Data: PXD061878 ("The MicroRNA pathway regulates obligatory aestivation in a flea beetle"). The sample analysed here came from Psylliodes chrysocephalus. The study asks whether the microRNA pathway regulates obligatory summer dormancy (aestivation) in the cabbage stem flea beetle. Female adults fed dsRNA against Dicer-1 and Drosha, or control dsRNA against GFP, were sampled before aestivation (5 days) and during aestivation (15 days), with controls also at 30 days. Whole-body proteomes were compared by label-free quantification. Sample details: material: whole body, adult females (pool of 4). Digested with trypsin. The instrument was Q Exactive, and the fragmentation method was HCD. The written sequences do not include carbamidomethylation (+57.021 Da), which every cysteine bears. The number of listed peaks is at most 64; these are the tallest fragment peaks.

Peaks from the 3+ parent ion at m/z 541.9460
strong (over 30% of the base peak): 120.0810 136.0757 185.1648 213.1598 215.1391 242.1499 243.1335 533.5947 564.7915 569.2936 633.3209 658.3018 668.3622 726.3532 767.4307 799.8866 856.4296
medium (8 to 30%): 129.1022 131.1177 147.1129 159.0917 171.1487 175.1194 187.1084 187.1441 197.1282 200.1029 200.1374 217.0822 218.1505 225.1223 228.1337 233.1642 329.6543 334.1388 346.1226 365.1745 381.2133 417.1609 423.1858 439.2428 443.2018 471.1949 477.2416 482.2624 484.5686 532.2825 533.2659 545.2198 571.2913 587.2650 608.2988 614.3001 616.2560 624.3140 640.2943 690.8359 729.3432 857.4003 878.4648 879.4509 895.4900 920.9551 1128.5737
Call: IQSEEAAQVVSTYAK (very high, 99%)
Theoretical neutral mass: 1622.8152 Da | Explained intensity: 39% | Source protein: Vitellogenin (PSYICH_LOCUS4159, A0A9P0GA57) | Residues: 513-527 | Protein's organism: Psylliodes chrysocephalus | Observed mass: 1622.816 Da | Order taken from the database: I1-Q2, S3-E5
Annotation: y6 668.3622 | y5 569.2936 | y7 767.4307 | Y immonium 136.0757 | b6 658.3018 | b2 242.1499 | y1-H2O 129.1022 | b5 587.2650 | y8-H2O^2 439.2428 | y4 482.2624 | y1 147.1129 | b8 857.4003 | y3 381.2133 | y2 218.1505 | y8-NH3 878.4648 | y2-H2O 200.1374 | b7 729.3432 | int(SEEA) 417.1609 | y8 895.4900 | int(SEE) 346.1226 | b2-NH3 225.1223 | b6-H2O 640.2943 | int(STYA) 423.1858